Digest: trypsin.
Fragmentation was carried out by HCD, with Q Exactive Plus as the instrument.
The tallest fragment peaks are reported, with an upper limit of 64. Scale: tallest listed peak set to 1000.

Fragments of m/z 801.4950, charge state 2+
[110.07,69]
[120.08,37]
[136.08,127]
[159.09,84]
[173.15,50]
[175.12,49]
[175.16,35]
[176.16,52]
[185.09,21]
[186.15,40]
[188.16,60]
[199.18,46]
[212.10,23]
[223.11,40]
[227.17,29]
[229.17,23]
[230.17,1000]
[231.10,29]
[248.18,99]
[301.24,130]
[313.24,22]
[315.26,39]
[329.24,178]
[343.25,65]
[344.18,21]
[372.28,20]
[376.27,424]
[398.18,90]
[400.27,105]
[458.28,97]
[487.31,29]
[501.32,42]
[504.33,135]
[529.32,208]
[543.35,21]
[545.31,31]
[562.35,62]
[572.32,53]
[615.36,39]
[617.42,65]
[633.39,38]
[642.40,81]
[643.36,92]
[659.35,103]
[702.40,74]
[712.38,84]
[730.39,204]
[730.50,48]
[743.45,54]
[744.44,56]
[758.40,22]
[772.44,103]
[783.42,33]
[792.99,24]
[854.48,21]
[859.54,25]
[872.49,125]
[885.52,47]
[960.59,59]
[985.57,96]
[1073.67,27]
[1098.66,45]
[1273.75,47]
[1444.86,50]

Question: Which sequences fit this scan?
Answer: [TMT6plex]-VAEITELIQK[TMT6plex] (99%)

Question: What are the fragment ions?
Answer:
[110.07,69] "unknown"
[120.08,37] "unknown"
[136.08,127] "unknown"
[159.09,84] "unknown"
[173.15,50] "unknown"
[175.12,49] "unknown"
[175.16,35] "unknown"
[176.16,52] "unknown"
[185.09,21] "unknown"
[186.15,40] "unknown"
[188.16,60] "unknown"
[199.18,46] "unknown"
[212.10,23] "unknown"
[223.11,40] "unknown"
[227.17,29] "unknown"
[229.17,23] "unknown"
[230.17,1000] "cleaved tag"
[231.10,29] "unknown"
[248.18,99] "unknown"
[301.24,130] "a1"
[313.24,22] "unknown"
[315.26,39] "unknown"
[329.24,178] "b1"
[343.25,65] "unknown"
[344.18,21] "internal-EIT"
[372.28,20] "a2"
[376.27,424] "y1"
[398.18,90] "unknown"
[400.27,105] "b2"
[458.28,97] "unknown"
[487.31,29] "y2-NH3"
[501.32,42] "a3"
[504.33,135] "y2"
[529.32,208] "b3"
[543.35,21] "unknown"
[545.31,31] "unknown"
[562.35,62] "unknown"
[572.32,53] "unknown"
[615.36,39] "unknown"
[617.42,65] "y3"
[633.39,38] "unknown"
[642.40,81] "b4"
[643.36,92] "unknown"
[659.35,103] "unknown"
[702.40,74] "unknown"
[712.38,84] "unknown"
[730.39,204] "unknown"
[730.50,48] "y4"
[743.45,54] "b5"
[744.44,56] "unknown"
[758.40,22] "unknown"
[772.44,103] "unknown"
[783.42,33] "unknown"
[792.99,24] "unknown"
[854.48,21] "b6-H2O"
[859.54,25] "y5"
[872.49,125] "b6"
[885.52,47] "unknown"
[960.59,59] "y6"
[985.57,96] "b7"
[1073.67,27] "y7"
[1098.66,45] "b8"
[1273.75,47] "y9"
[1444.86,50] "unknown"

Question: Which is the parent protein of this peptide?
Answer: Exosome complex component RRP45 (Exosc9, Q9JHI7), residues 258 to 267.